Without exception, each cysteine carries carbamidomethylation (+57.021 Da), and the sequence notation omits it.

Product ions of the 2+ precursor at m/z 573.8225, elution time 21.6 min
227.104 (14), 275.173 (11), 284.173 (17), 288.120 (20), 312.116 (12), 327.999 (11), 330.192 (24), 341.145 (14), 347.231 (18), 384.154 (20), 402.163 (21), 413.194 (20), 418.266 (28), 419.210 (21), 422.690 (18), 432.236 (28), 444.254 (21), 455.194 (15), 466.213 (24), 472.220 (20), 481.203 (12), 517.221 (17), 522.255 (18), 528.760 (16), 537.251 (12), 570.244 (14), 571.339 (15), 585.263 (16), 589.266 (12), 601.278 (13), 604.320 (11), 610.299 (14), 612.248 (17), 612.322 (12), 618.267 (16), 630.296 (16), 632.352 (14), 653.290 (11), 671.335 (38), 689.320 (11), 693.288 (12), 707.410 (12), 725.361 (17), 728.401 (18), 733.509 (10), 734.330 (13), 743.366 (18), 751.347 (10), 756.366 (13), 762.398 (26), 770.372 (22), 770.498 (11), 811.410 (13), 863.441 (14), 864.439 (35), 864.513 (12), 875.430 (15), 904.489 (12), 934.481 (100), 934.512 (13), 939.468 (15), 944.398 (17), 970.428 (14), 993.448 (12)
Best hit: VIATGTGEATVK
Confidence: 99%
PTMs: none | Calculated monoisotopic mass: 1145.6292 Da | Mass error: +1.1 ppm | Explained intensity: 20% | Cleavages seen: 6 of 11 | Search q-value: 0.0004 | Order not fixed by the main ion series: V1-I2, G5-T6, G7-E8, T10-K12
Marked peaks: y3 at 347.231, y4 at 418.266, y9++ at 432.236, y6 at 604.320, y8 at 762.398, y9 at 863.441, y10 at 934.481

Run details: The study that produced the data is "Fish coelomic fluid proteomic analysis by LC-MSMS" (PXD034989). Enzymatic digestion was performed using trypsin. Spectra from timsTOF Pro.